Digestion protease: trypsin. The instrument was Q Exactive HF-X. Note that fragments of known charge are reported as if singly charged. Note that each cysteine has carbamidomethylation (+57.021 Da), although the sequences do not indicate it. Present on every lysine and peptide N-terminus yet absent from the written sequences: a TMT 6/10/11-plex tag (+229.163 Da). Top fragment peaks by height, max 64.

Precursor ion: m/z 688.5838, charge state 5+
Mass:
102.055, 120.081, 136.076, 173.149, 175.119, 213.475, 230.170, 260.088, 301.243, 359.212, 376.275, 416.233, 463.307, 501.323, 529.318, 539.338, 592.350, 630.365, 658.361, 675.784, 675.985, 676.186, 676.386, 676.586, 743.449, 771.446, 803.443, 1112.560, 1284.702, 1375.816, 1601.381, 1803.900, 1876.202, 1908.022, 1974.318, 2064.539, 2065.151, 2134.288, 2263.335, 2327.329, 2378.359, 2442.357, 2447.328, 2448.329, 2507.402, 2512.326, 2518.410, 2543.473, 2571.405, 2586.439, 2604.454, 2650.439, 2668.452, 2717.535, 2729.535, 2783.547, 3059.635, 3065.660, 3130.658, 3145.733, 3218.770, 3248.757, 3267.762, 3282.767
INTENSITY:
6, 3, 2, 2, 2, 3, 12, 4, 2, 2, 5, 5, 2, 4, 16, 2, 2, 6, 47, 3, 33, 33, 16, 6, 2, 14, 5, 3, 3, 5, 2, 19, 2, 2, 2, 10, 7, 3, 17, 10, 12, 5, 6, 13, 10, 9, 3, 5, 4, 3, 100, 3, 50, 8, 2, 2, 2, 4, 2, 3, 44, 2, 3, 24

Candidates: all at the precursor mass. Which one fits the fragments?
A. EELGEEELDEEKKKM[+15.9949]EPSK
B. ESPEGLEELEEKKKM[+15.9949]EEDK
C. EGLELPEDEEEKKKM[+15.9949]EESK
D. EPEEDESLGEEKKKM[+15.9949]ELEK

Answer: C, EGLELPEDEEEKKKM[+15.9949]EESK.

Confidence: 0.99
Explained peaks: 2604.45 y14-CH4SO | 2668.45 y14 | 658.36 b4 | 2263.34 y11-CH4SO | 529.32 b3 | 771.45 b5 | 2378.36 y12-CH4SO | 230.17 tag ion | 2507.40 y13-CH4SO | 2327.33 y11 | 2717.54 y15-CH4SO | 630.37 a4 | 102.06 Imm-E | 2442.36 y12 | 416.23 b2 | 376.28 y1 | 2571.41 y13 | 501.32 a3 | 2134.29 y10-CH4SO | 675.78 parent-CH4SO^5 | 2650.44 y14-H2O | 1112.56 b8 | 2783.55 b16-CH4SO | 359.21 b1 | 1876.20 y8-CH4SO | 463.31 y2 | 743.45 a5 | 592.35 y3